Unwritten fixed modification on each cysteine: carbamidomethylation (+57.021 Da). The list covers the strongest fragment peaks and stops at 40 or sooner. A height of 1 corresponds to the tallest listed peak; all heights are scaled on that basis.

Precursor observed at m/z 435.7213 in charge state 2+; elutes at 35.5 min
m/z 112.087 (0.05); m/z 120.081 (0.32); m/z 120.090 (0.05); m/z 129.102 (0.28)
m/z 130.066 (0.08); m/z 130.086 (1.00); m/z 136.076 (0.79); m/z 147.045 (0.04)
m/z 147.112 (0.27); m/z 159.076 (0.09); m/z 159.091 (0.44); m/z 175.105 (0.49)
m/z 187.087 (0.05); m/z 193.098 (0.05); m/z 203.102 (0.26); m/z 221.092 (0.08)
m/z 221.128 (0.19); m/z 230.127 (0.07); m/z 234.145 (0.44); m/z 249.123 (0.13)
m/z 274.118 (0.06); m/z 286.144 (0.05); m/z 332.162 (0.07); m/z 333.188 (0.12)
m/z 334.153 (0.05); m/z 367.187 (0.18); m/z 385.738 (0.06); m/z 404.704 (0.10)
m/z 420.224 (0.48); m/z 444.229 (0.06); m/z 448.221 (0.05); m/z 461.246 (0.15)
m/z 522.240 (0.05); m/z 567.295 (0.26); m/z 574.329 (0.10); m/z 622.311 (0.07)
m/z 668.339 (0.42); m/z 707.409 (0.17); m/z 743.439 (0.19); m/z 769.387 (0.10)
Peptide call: TTTFWSK
ID confidence: 0.99
Chemical formula: C41H59N9O12
Calculated monoisotopic mass: 869.4283 Da
Share of listed intensity explained: 66%
Protein match: Sodium/myo-inositol cotransporter (SLC5A3, P53794)
Location: 543-549
Taxon: Homo sapiens
Neutral mass: 869.428 Da
Annotation:
  147.11 y1
  234.15 y2
  420.22 y3
  567.30 y4
  668.34 y5
  769.39 y6
  203.10 b2
  129.10 y1-H2O
  130.09 y1-NH3
  286.14 b3-H2O
  175.11 a2
  221.13 TF-CO internal
  249.12 TF internal
  274.12 WS internal
  334.15 FW internal
  120.08 immonium F
  159.09 immonium W

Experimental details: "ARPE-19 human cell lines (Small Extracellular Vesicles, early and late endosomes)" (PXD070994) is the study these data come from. The sample was obtained from Homo sapiens. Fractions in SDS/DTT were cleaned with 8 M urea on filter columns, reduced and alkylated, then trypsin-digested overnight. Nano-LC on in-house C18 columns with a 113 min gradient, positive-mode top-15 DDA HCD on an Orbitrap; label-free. Sample details: strain: ARPE-19; material: small extracellular vesicles. Cleaved with trypsin. The measurements were made on Q Exactive HF.